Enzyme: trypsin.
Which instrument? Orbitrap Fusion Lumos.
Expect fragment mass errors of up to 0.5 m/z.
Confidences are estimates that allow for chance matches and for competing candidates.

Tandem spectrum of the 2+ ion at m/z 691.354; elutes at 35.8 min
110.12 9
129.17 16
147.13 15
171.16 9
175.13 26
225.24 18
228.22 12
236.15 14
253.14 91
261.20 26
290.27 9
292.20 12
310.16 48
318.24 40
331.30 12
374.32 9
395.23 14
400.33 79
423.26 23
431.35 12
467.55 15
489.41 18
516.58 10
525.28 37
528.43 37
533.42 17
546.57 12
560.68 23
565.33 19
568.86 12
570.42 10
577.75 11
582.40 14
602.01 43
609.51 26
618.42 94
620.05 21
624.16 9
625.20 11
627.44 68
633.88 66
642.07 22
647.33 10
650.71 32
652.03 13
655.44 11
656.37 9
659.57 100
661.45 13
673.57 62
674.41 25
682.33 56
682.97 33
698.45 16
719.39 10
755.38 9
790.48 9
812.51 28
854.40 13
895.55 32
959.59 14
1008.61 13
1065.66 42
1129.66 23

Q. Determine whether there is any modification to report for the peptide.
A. Yes, record oxidation on M5.

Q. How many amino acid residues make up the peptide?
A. Length: 12 residues.

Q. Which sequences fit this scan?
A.
1) DHGLM[+15.9949]NAVKPQR	high

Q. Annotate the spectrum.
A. 175.13 -> y1, 400.33 -> y3, 528.43 -> y4, 627.44 -> y5, 698.45 -> y6, 812.51 -> y7, 959.59 -> y8, 1129.66 -> y10, 565.33 -> y10²⁺, 633.88 -> y11²⁺, 253.14 -> b2, 310.16 -> b3, 423.26 -> b4, 570.42 -> b5, 755.38 -> b7, 854.40 -> b8, 609.51 -> y5-H2O, 292.20 -> b3-H2O, 225.24 -> a2, 395.23 -> a4, 682.33 -> prec-H2O²⁺, 110.12 -> H immonium

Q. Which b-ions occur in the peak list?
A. b2, b3, b4, b5, b7 and b8.